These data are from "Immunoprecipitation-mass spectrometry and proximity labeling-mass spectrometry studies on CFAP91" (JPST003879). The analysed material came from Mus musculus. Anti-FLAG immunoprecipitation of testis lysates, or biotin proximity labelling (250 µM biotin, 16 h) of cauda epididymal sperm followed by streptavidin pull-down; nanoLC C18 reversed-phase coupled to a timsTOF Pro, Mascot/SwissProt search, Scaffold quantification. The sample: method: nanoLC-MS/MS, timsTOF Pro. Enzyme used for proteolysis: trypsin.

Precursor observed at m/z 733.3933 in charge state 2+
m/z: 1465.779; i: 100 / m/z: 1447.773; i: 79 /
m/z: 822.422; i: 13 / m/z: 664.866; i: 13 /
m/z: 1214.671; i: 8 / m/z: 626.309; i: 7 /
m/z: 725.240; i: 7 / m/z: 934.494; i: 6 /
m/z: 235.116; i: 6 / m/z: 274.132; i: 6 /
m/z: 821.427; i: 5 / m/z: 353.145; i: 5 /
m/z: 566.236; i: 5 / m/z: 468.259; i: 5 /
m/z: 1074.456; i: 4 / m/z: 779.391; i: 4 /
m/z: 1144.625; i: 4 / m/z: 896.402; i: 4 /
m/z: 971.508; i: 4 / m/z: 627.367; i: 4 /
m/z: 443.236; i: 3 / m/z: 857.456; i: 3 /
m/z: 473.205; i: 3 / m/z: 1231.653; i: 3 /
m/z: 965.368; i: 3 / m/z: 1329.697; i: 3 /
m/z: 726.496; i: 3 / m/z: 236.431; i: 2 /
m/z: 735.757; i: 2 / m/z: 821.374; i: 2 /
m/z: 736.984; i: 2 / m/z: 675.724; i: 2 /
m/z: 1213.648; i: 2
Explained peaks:
mz,ion
235.116,b2
627.367,b6-H2O
664.866,y12++
821.427,y7
857.456,b8-NH3
934.494,y8
1144.625,y10
1213.648,y11-H2O
1231.653,y11
1465.779,precursor
Assignment: HPSPLLTQTQTSR, probability 90%
Chemical formula: C62H104N20O21
Backbone bonds with an ion: 5 of 12
Protein match: Centriolar coiled-coil protein of 110 kDa (Ccp110, Q7TSH4)
Position in protein: 548-560
Organism: Mus musculus
Neutral mass: 1464.772 Da
Order not fixed by the main ion series: P4-L5, T7-R13